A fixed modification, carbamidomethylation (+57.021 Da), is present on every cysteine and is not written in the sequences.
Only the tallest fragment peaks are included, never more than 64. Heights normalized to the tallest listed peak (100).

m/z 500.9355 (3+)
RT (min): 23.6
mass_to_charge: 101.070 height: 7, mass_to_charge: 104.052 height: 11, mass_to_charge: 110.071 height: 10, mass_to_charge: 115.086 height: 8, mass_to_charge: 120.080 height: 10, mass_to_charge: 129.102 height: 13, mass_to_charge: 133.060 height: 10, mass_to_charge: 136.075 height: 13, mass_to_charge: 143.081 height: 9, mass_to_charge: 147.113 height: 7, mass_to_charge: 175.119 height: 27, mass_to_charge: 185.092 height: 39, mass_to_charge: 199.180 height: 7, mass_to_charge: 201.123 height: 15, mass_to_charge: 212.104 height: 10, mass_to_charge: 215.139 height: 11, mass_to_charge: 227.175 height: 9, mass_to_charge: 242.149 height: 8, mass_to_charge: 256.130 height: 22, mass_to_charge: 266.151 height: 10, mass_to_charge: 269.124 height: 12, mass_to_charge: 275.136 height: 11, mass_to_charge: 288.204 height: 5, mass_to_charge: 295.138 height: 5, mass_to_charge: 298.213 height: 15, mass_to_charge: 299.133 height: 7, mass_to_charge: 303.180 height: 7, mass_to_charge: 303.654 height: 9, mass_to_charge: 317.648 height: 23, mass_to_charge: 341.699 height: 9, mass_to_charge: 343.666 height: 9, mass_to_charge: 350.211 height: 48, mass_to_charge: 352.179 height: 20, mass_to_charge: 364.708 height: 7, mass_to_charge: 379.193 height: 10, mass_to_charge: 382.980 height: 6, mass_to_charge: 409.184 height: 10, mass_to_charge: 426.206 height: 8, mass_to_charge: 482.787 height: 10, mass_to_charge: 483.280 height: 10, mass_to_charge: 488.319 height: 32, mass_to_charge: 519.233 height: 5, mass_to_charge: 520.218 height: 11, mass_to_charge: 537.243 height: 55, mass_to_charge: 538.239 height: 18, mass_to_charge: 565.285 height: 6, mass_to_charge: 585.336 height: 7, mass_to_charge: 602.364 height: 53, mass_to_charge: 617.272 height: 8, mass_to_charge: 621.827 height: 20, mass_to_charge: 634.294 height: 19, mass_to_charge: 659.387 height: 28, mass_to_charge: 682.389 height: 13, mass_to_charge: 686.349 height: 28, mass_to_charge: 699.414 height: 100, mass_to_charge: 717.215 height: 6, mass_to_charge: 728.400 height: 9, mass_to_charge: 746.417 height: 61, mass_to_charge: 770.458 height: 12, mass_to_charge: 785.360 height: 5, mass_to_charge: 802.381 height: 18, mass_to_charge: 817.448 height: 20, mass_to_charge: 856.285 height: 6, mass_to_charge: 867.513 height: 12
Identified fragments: 175.119 [y1 +R], 288.204 [y2 +I], 488.319 [y4 +SL], 602.364 [y5 +N], 699.414 [y6 +P], 350.211 [y6²⁺], 770.458 [y7 +A], 867.513 [y8 +P], 482.787 [y9²⁺ +P], 409.184 [b3 +(+42.01)-QTH], 537.243 [b4 +Q], 269.124 [b4²⁺], 634.294 [b5 +P], 317.648 [b5²⁺], 802.381 [b7 +PA], 585.336 [y5-NH3], 682.389 [y6-NH3], 341.699 [y6-NH3²⁺], 519.233 [b4-H2O], 520.218 [b4-NH3], 617.272 [b5-NH3], 785.360 [b7-NH3], 143.081 [a1], 199.180 [int LI-CO], 201.123 [int SL], 212.104 [int PN], 227.175 [int LI], 266.151 [int PPA], 299.133 [int PNS], 101.070 [imm(Q)], 110.071 [imm(H)]
Leading candidate: (+42.01)-QTHQPPAPNSLIR, 99%
Formula: C65H105N21O20 | Theoretical neutral mass: 1499.7845 Da | Cleavages seen: 9 of 12 | Species: Homo sapiens

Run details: The sample under study is from Homo sapiens. Digestion protease: trypsin. The technique used to fragment the peptides was HCD.